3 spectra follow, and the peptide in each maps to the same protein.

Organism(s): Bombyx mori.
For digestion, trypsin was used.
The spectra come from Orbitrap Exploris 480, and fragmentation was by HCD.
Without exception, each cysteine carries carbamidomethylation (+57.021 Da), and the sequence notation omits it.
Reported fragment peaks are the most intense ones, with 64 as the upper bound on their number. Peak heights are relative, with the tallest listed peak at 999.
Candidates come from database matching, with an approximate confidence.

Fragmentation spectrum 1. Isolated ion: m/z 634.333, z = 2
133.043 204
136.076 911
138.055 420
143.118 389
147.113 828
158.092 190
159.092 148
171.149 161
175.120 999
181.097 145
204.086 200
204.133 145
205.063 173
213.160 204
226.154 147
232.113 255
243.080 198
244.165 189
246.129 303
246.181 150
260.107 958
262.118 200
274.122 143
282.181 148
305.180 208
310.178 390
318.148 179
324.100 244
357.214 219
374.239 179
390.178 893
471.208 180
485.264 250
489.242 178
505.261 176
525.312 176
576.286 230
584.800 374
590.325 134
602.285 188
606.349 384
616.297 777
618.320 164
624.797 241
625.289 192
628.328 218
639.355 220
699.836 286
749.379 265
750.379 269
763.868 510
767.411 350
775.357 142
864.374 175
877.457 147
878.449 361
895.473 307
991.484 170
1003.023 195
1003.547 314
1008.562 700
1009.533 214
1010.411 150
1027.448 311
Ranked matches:
* VCLQQNHQIK (99%)
Assigned peaks: 133.043 C(cam) immonium, 147.113 y1, 232.113 a2, 260.107 b2, 525.312 y4, 576.286 y9-NH3++, 584.800 y9++, 639.355 y5, 750.379 y6-NH3, 767.411 y6, 878.449 y7-NH3, 895.473 y7, 1008.562 y8

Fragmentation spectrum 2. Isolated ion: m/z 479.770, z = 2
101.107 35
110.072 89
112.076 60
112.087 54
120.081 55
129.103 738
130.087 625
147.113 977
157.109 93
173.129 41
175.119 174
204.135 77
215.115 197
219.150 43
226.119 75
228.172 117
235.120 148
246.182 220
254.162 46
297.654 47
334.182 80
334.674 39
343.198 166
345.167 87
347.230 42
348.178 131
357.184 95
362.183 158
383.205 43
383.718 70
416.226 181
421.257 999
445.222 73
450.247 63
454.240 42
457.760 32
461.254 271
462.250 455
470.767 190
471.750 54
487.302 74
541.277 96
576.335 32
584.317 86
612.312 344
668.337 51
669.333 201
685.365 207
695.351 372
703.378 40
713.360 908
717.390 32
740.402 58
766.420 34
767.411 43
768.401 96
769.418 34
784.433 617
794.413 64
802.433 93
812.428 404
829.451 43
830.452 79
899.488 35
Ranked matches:
* RPEASATVK (99%)
Assigned peaks: 101.107 K immonium, 112.087 R-NH3 immonium, 129.103 y1-H2O, 130.087 y1-NH3, 147.113 y1, 228.172 y2-H2O, 246.182 y2, 254.162 b2, 297.654 b6-H2O++, 347.230 y3, 348.178 b7-H2O++, 357.184 b7++, 383.205 b3, 454.240 b4, 470.767 prec-H2O++, 541.277 b5, 576.335 y6, 584.317 a6, 612.312 b6, 685.365 a7, 695.351 b7-H2O, 713.360 b7, 784.433 a8, 794.413 b8-H2O, 802.433 y8, 812.428 b8

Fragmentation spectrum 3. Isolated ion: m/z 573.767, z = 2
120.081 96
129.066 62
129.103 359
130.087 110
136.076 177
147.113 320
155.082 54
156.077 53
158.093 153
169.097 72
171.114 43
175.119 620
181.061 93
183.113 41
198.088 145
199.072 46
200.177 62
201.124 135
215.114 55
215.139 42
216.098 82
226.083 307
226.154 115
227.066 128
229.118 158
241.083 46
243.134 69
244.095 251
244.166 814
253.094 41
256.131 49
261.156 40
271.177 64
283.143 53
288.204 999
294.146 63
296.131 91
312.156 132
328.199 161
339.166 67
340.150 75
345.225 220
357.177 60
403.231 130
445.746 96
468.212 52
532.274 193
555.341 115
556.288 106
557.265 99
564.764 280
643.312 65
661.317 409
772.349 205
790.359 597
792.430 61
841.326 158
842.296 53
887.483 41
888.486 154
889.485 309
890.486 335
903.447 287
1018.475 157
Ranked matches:
* QDIEEEDLR (99%)
Assigned peaks: 158.093 y1-NH3, 175.119 y1, 201.124 int. DI-CO, 215.139 int. IE-CO, 216.098 a2, 226.083 b2-H2O, 227.066 b2-NH3, 229.118 int. DI, 243.134 int. IE, 244.095 b2, 271.177 y2-NH3, 288.204 y2, 339.166 b3-H2O, 340.150 b3-NH3, 357.177 b3, 403.231 y3, 468.212 b4-H2O, 532.274 y4, 564.764 prec-H2O++, 643.312 y5-H2O, 661.317 y5, 772.349 y6-H2O, 790.359 y6, 841.326 b7-H2O, 903.447 y7, 1018.475 y8

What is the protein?
Heterogeneous nuclear ribonucleoprotein A1 (100101226, Q1HPT3).

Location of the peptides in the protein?
RPEASATVK (100-108), QDIEEEDLR (117-125), VCLQQNHQIK (165-174).

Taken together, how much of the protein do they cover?
Together they cover 28 out of 316 residues (9%).